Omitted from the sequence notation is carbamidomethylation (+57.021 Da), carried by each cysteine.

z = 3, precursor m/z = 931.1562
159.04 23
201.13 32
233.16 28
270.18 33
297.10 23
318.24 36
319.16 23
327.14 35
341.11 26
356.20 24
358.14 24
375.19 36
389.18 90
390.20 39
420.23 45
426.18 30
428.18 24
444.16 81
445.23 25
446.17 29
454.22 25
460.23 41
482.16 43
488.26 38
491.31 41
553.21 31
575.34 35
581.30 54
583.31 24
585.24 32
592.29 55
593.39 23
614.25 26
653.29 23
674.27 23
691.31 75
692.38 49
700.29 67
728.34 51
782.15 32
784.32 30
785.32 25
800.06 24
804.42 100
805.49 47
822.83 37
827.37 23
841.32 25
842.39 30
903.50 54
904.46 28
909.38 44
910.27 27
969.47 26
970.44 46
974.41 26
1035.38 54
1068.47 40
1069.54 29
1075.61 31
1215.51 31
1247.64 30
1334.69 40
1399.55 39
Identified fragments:
y8: 804.42
y7: 691.31
y6: 592.29
y9: 903.50
y8 iso1: 805.49
y4: 420.23
b19++: 909.38
y5: 491.31
y14: 1334.69
b12: 1068.47
b5: 488.26
b3: 270.18
b6: 585.24
y11: 1075.61
b13: 1215.51
y13: 1247.64
b8: 784.32
b12 iso1: 1069.54
y9 iso1: 904.46
b11: 969.47
y10: 974.41
b9: 841.32
y3: 319.16
y6++: 297.10
y6 iso1: 593.39
y7-NH3: 674.27
Hits: {"VGLFAPQAGGAVM[+15.9949]IESGDTAVLVTATTAK": "99%"}
Mods: oxidation on M13
Formula: C122H203N31O41S
Calculated mass: 2790.4473 Da
Precursor error: -0.2 ppm
Share of listed intensity explained: 42%
Source protein: Polyribonucleotide nucleotidyltransferase (pnp, Q115K2)
Position in protein: 19-47
Species: Trichodesmium erythraeum
Observed mass: 2790.447 Da
Order not shown by the fragments: V1-L3, F4-A5, Q7-A8, G10-A11, I14-E15, G17-D18, T27-K29

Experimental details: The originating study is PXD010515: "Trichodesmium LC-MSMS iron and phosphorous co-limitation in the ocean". The sample was sourced from Trichodesmium erythraeum IMS101. The sample: strain: IMS101. The proteins underwent trypsin digestion. Measured on Orbitrap Fusion. The fragment scans are low resolution (about ±0.5 m/z).